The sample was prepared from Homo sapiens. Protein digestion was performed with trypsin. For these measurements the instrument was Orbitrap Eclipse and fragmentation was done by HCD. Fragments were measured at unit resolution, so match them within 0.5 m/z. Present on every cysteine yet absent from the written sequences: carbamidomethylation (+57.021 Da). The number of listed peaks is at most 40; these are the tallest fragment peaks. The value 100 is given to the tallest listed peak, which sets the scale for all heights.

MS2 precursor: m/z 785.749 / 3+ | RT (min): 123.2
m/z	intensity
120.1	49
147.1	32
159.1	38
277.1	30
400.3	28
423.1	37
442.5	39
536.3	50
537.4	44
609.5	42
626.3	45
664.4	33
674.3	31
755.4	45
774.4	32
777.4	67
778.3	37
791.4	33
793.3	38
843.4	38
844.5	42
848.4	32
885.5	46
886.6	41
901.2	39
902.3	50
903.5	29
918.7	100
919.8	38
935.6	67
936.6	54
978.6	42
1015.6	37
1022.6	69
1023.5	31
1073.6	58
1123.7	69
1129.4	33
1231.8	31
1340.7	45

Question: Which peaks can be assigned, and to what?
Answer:
147.1,y1+ +K
423.1,y3+ +FE
536.3,y4+ +I
664.4,y5+ +Q
777.4,y6+ +L
848.4,y7+ +A
935.6,y8+ +S
1022.6,y9+ +S
1123.7,y10+ +T
1340.7,y12+ +GC
978.6,y17++
400.3,b4+
626.3,b6+ +LL
902.3,b8+ +FE
1015.6,b9+ +L
755.4,b7-H2O+
120.1,Imm-F
778.3,y6+ M+1
903.5,b8+ M+1
1023.5,y9+ M+1

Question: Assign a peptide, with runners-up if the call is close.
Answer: QLASLLFELGCTSSALQIFEK, 99%

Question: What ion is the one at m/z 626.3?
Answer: The signal at m/z 626.3 is annotated b6+: the first 6 residues (QLASLL), charge 1+.

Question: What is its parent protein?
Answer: Tetratricopeptide repeat protein 27 (TTC27, Q6P3X3), residues 445 to 465.

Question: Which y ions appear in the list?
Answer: y1, y3, y4, y5, y6, y7, y8, y9, y10, y12 and y17.